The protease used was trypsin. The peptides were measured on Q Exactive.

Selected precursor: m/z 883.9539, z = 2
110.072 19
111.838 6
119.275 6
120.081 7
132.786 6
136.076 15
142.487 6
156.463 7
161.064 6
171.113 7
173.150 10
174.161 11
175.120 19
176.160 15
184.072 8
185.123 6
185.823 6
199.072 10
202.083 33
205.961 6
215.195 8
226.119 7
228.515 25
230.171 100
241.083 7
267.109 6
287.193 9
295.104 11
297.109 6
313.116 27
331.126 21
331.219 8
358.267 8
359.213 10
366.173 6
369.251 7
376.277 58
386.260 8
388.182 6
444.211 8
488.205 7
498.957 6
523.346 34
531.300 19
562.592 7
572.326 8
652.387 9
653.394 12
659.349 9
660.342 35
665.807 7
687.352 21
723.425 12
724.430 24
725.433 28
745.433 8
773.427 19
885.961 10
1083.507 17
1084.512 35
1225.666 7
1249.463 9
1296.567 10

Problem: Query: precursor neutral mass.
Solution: 1765.893 Da = 2 × (m/z − 1.00728).

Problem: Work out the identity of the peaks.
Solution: 120.08 imm. F, 199.07 b2-H2O, 230.17 whole tag, 313.12 b3-H2O, 331.13 b3, 358.27 y1-H2O, 376.28 y1, 444.21 b4, 523.35 y2, 652.39 y3, 723.43 y4

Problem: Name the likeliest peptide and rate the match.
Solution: (+42.01)-SSNLTEEQIAEFK(+229.16) - 99%

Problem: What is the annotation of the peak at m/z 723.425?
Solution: The peak at m/z 723.425 belongs to y4, i.e. the last 4 residues (AEFK), charge 1+.

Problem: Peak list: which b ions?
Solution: b3 and b4.

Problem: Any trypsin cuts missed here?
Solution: The peptide contains none.